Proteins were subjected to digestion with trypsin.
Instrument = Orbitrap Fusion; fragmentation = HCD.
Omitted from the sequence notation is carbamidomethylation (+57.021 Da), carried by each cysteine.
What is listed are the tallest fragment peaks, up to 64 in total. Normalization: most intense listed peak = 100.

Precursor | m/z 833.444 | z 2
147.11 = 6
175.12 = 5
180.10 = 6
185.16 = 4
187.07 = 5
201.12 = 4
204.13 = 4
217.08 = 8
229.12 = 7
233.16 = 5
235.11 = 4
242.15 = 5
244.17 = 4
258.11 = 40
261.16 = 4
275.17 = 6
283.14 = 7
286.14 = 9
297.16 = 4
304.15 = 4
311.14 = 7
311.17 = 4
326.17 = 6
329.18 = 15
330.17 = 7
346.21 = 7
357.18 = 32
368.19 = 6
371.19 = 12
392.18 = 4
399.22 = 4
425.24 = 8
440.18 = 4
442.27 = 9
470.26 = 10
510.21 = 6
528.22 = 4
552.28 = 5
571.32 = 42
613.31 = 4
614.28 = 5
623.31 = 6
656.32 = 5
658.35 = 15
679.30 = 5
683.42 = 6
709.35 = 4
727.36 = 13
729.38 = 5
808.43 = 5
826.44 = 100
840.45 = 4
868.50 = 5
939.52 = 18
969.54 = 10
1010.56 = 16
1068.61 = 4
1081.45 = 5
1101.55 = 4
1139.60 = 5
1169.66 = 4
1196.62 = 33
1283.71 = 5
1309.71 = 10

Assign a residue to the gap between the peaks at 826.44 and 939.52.
Spacing 113.08 -> leucine or isoleucine (L/I), residue mass 113.08.

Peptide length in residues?
It has 19 residues.

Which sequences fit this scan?
  AGEVIGQ[+0.9840]ALPASPGAAAGK [very strong, 99%]

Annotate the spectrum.
y10 at 826.44, y7 at 571.32, b3 at 258.11, y14 at 1196.62, b4 at 357.18, y11 at 939.52, y12 at 1010.56, y8 at 658.35, y4-NH3 at 329.18, b8 at 727.36, internal IGQ[+0.9840]A at 371.19, y15 at 1309.71, b5 at 470.26, internal GEV at 286.14, a5 at 442.27, internal EV at 229.12, y4 at 346.21, y1 at 147.11, internal PGAAA at 368.19, y3 at 275.17, internal GE at 187.07, y13 at 1139.60, b7 at 656.32, y9 at 729.38, y10-H2O at 808.43, internal PGAA at 297.16, b8-H2O at 709.35, b9 at 840.45, y2 at 204.13, internal EV-CO at 201.12, internal GEVI at 399.22

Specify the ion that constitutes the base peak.
That peak, m/z 826.44, is y10: the last 10 residues (PASPGAAAGK), charge 1+.